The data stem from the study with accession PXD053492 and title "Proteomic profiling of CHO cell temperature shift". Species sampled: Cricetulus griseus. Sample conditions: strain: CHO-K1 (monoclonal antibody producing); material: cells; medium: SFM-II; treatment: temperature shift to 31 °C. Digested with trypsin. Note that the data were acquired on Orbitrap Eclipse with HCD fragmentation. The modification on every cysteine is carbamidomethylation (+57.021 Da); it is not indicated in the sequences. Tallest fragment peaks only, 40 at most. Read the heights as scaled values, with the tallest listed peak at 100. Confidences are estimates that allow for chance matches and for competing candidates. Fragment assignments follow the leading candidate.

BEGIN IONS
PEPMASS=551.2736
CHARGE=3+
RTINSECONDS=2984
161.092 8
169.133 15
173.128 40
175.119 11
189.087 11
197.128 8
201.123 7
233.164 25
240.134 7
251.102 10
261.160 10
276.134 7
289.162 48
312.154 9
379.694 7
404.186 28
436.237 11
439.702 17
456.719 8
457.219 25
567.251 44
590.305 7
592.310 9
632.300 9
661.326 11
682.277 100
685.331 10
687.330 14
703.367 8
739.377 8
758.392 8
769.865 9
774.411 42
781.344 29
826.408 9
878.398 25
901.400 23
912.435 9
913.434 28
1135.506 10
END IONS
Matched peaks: 175.119 [y1 +R], 289.162 [y3 +GG], 404.186 [y4 +D], 567.251 [y5 +Y], 682.277 [y6 +D], 781.344 [y7 +V], 878.398 [y8 +P], 439.702 [y8^2+], 1135.506 [y11 +GEA], 632.300 [y12^2+ +K], 769.865 [y14^2+ +FQ], 261.160 [b2 +IF], 703.367 [b6], 774.411 [b7 +A], 436.237 [b8^2+ +P], 687.330 [y13-H2O^2+], 233.164 [a2], 826.408 [prec^2+], 169.133 [internal-PV-CO], 197.128 [internal-PV], 276.134 [internal-FQ], 312.154 [internal-PVD]
First choice: IFQKGEAPVDYDGGR
Reliability: very high, 99%
Other possibilities: none found
Mods: none; Theoretical neutral mass: 1650.8002 Da; Intensity explained: 67%; Cleavages seen: 12 of 14; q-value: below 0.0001; Observed mass: 1650.799 Da; Order not shown by the fragments: G5-E6